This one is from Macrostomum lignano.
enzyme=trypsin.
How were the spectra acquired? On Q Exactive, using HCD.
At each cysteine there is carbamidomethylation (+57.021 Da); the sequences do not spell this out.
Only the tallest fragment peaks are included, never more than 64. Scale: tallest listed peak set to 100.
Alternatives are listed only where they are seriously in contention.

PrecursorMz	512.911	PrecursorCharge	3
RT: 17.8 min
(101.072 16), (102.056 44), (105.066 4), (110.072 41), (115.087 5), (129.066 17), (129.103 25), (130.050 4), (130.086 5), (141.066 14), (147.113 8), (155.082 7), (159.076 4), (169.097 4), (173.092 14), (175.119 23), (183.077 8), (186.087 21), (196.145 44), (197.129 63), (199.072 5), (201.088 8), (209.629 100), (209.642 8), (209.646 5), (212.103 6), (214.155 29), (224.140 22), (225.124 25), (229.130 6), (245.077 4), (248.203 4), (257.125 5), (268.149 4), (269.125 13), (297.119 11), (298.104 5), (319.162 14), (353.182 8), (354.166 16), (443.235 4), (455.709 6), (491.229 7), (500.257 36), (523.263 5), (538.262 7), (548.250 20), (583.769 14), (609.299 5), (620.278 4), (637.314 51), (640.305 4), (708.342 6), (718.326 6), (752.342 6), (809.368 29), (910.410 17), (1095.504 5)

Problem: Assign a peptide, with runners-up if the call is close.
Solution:
1) QLEAGGATGDHGNGPR (firm, 99%)

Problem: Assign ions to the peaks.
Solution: 637.314 y6, 102.056 E immonium, 110.072 H immonium, 500.257 y5, 214.155 a2, 809.368 y8, 225.124 b2-NH3, 175.119 y1, 224.140 b2-H2O, 186.087 internal AGG, 548.250 y12++, 129.066 internal AG, 910.410 y9, 101.072 a1, 354.166 b3-NH3, 583.769 y13++, 173.092 internal AT, 141.066 internal TG-H2O, 319.162 y6++, 269.125 internal NGP, 353.182 b3-H2O, 183.077 internal EA-H2O, 201.088 internal EA, 491.229 y10++, 155.082 internal GP, 538.262 b6-H2O, 752.342 y7, 455.709 y9++, 257.125 internal AGGA, 609.299 b7-H2O, 1095.504 y12, 159.076 internal TG, 443.235 y4